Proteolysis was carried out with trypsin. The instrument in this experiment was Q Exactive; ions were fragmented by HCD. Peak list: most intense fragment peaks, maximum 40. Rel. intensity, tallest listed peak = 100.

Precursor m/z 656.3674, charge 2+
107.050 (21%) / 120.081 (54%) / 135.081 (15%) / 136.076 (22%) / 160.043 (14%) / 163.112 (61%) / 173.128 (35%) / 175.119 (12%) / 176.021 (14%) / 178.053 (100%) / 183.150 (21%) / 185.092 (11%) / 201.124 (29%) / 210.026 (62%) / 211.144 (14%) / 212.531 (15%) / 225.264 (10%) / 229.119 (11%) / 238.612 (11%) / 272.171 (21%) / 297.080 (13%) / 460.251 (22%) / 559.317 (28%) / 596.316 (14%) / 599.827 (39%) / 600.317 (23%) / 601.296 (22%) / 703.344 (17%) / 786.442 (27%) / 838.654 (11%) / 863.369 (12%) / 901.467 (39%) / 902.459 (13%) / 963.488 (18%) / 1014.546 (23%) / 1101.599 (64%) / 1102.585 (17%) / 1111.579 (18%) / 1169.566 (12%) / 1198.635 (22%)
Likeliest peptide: IPSIDNIVGLDR
Chance of being right: 99%
Mods: none
Monoisotopic mass: 1310.7194 Da
Mass error: +0.6 ppm
Matched intensity: 31%
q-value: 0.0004
Order taken from the database: N6-I7, G9-D11
Interpreted peaks:
ion	m/z
y1+	175.119
a2+	183.150
b2+	211.144
y4+	460.251
y5+	559.317
y11++	599.827
y7+	786.442
y8+	901.467
y9+	1014.546
y10+	1101.599
y11+	1198.635